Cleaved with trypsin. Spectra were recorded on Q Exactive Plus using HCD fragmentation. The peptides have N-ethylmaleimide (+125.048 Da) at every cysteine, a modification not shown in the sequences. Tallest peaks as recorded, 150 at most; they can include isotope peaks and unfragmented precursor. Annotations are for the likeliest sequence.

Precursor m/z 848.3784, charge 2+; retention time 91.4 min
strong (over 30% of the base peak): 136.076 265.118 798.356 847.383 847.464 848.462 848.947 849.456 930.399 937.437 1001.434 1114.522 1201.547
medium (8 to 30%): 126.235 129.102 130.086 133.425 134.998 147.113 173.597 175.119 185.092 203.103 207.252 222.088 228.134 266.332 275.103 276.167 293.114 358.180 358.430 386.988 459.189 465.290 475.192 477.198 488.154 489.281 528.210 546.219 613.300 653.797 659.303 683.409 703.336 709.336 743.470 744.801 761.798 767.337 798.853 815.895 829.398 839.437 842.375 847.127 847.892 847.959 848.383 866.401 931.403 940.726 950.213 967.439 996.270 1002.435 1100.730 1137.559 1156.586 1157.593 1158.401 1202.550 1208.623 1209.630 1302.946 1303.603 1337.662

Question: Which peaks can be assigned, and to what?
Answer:
175.119  y1
276.167  y2
767.337  y6
930.399  y7
1001.434  y8
1114.522  y9
1201.547  y10
293.114  b2
703.336  y6-CH4SO
866.401  y7-CH4SO
937.437  y8-CH4SO
1137.559  y10-CH4SO
275.103  b2-H2O
477.198  b4-H2O
265.118  a2
848.383  parent++
136.076  imm(Y)
931.403  y7 13C
1002.435  y8 13C
1202.550  y10 13C

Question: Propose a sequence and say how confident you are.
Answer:
1) EYTTSLAYDM(ox)TQTR (0.99)

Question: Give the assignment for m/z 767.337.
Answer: It is y6 at m/z 767.337: the last 6 residues (DMTQTR), charge 1+.